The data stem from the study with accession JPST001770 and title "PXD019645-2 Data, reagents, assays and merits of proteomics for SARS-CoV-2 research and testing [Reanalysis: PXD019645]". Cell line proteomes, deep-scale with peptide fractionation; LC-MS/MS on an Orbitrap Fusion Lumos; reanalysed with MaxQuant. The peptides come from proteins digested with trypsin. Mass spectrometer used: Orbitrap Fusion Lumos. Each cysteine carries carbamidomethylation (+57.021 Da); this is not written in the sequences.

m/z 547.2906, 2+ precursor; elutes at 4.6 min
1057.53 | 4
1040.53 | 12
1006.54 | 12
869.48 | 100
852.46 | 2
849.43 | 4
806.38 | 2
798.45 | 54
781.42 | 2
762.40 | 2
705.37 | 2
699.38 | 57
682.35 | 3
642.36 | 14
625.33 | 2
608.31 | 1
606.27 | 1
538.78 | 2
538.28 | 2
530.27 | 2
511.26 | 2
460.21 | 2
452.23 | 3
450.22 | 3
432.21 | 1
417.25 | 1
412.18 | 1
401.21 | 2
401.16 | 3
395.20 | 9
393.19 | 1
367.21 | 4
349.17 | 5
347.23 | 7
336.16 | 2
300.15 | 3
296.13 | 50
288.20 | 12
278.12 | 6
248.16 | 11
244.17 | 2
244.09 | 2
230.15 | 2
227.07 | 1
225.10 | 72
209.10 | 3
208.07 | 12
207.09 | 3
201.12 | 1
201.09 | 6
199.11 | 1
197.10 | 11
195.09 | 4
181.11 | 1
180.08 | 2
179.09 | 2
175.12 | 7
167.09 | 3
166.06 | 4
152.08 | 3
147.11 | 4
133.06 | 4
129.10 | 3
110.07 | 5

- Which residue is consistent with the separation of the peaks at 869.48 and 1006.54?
  The peaks are 137.06 apart, matching histidine (H) with residue mass 137.06.

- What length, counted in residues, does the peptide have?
  10 amino acid residues.

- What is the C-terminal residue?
  Arginine, i.e. R.

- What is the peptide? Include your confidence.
  SHAVGPQEIR [near certain, 99%]

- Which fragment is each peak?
  110.07 = immonium H, 175.12 = y1, 181.11 = int. HA-CO, 197.10 = a2, 207.09 = b2-H2O, 209.10 = int. HA, 225.10 = b2, 278.12 = b3-H2O, 288.20 = y2, 296.13 = b3, 367.21 = a4, 395.20 = b4, 412.18 = int. GPQE, 417.25 = y3, 452.23 = b5, 538.28 = p-H2O++, 538.78 = p-NH3++, 625.33 = y5-NH3, 642.36 = y5, 682.35 = y6-NH3, 699.38 = y6, 781.42 = y7-NH3, 798.45 = y7, 806.38 = b8, 852.46 = y8-NH3, 869.48 = y8, 1006.54 = y9

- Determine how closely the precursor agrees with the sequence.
  By calculation the m/z is 547.2911, which means an error of -0.9 ppm.

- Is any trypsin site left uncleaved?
  Zero.

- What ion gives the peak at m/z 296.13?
  Ion b3 is the peak at m/z 296.13: the first 3 residues (SHA), charge 1+.

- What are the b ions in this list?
  b2, b3, b4, b5 and b8.